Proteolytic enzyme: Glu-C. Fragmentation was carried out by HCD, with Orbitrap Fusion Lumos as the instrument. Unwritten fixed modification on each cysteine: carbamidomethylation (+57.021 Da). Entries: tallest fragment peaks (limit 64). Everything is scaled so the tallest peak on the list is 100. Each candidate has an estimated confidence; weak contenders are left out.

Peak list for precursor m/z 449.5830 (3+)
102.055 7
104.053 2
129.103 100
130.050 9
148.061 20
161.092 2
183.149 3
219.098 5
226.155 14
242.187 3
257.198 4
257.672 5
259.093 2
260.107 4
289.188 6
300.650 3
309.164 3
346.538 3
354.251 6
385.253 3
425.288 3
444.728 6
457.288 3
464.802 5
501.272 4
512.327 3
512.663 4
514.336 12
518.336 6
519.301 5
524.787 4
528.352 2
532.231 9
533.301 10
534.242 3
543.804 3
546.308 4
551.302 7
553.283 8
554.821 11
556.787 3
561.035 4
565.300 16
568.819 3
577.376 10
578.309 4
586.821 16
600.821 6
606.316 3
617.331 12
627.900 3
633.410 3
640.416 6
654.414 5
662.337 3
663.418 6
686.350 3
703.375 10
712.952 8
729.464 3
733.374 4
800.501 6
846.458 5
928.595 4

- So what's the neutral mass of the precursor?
  1345.727 Da, calculated as (m/z − 1.00728) × 3.

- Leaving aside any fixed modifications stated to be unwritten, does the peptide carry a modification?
  No modifications to list.

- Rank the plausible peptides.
    LKMQLAKKEEE [confident]

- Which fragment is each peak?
  imm(E) at 102.055, imm(M) at 104.053, y1-H2O at 130.050, y1 at 148.061, b2 at 242.187, y2-H2O at 259.093, y4 at 534.242, y9++ at 553.283, y10++ at 617.331, y5 at 662.337, y6 at 733.374, y7 at 846.458

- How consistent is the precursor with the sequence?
  The calculated value is m/z 449.5831, and the resulting error is -0.3 ppm.

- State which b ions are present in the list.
  b2.

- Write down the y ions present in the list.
  y1, y4, y5, y6, y7, y9 and y10.